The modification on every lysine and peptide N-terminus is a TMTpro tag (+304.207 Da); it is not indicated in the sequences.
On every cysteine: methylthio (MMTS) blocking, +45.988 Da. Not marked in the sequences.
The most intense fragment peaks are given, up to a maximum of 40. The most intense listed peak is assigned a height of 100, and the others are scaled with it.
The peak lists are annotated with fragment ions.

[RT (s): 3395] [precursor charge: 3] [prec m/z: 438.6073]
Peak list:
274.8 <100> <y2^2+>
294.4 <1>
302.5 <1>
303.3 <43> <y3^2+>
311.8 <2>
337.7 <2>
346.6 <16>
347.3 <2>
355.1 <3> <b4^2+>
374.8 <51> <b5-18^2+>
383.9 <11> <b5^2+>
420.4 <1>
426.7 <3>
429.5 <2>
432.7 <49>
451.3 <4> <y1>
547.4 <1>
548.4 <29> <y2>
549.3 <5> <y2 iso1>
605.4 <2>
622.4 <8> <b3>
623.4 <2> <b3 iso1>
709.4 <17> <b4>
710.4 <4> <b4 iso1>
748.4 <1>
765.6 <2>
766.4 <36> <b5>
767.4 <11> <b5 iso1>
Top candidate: IGFSGPK - strong
Modified residues: only the fixed ones
Theoretical neutral mass: 1312.8000 Da
Mass error: +0.0 ppm
Backbone bonds with an ion: 4 of 6
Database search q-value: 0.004
Measured neutral mass: 1312.800 Da

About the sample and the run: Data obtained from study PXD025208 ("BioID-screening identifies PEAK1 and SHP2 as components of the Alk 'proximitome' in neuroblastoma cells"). Taxon: Homo sapiens. Sample details: strain: neuroblastoma cell line expressing inducible ALK-BirA*; material: cells; extract: streptavidin pull-down of biotinylated proteins. The peptides come from proteins digested with trypsin. Note that the data were acquired on Orbitrap Fusion Lumos with CID fragmentation. Fragment tolerance: 0.5 m/z.